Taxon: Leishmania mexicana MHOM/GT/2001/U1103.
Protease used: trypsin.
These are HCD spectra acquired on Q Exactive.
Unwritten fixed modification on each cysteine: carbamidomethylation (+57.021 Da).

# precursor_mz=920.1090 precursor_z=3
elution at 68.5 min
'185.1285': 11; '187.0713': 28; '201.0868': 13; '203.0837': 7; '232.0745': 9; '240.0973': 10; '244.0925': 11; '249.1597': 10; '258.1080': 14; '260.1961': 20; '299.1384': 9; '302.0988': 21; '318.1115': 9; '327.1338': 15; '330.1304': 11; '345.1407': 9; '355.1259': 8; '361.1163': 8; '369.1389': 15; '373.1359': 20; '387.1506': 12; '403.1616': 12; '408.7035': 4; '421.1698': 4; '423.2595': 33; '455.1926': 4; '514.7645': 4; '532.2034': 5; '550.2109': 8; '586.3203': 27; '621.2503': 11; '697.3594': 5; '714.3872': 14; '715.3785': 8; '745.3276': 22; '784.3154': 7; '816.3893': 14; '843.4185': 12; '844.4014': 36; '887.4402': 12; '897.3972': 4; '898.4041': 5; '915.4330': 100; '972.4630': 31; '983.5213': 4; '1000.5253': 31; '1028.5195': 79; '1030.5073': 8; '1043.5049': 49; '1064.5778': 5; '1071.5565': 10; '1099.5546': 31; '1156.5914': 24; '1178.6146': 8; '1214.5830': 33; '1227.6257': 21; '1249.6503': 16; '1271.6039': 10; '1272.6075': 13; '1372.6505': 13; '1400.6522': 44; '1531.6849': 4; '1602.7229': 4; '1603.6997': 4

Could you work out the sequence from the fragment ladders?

The precursor's neutral mass is 2757.305 Da, given m/z 920.1090 and charge 3+.

y series, read from the C-terminus, starting from water plus a proton (19.018):
y2 260.1961: +241.1783 = maybe K + L/I; order not shown
y3 423.2595: +163.0634 = Y
y4 586.3203: +163.0608 = Y
y5 714.3872: +128.0669 = Q
y6 843.4185: +129.0313 = E
y7 972.4630: +129.0445 = E
y8 1043.5049: +71.0419 = A
y9 1156.5914: +113.0865 = L/I
y10 1227.6257: +71.0343 = A
Intact peptide (MH+) less the final y ion: 1530.69 = an open gap

Reading from the N-terminal end, the b series starts at a proton (1.007):
b2 232.0745: +231.0672 = maybe A + C(+57.02); order not shown
b3 361.1163: +129.0418 = E
b 745.3276: +384.2113 = an open gap
b 844.4014: +99.0738 = V
b 915.4330: +71.0316 = A
b 1028.5195: +113.0865 = L/I
b 1099.5546: +71.0351 = A
b 1214.5830: +115.0284 = D
b 1271.6039: +57.0209 = G
b 1400.6522: +129.0483 = E
b 1531.6849: +131.0327 = M
b 1602.7229: +71.0380 = A

From these steps alone: [231.0672]E[384.2113]VALADGEMALAEEQYY[241.1783]. L = Leu or Ile.

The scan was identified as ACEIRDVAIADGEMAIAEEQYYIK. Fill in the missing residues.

The gap of 231.0672 is AC[+57.0215], calculated 231.068.
The gap of 384.2113 is IRD, calculated 384.212.
The gap of 241.1783 is IK, calculated 241.179.
Total: 2757.299 Da calculated, 2757.305 Da from the precursor.

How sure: very high
Marked peaks:
185.1285	internal-AI
187.0713	internal-AD
201.0868	internal-AE
203.0837	internal-MA
232.0745	b2
240.0973	internal-EQ-H2O
244.0925	internal-ADG
258.1080	internal-EQ
260.1961	y2
299.1384	internal-YY-CO
302.0988	internal-DGE
318.1115	internal-GEM
327.1338	internal-YY
330.1304	internal-AEE
361.1163	b3
369.1389	internal-EEQ-H2O
373.1359	internal-ADGE
387.1506	internal-EEQ
403.1616	internal-CEI
421.1698	internal-EQY
423.2595	y3
455.1926	internal-QYY
514.7645	b9++
550.2109	internal-EEQY
586.3203	y4
697.3594	y5-NH3
714.3872	y5
745.3276	b6
843.4185	y6
844.4014	b7
887.4402	a8
898.4041	b8-NH3
915.4330	b8
972.4630	y7
1000.5253	a9
1028.5195	b9
1043.5049	y8
1071.5565	a10
1099.5546	b10
1156.5914	y9
1214.5830	b11
1227.6257	y10
1271.6039	b12
1272.6075	b12 M+1
1372.6505	a13
1400.6522	b13
1531.6849	b14
1602.7229	b15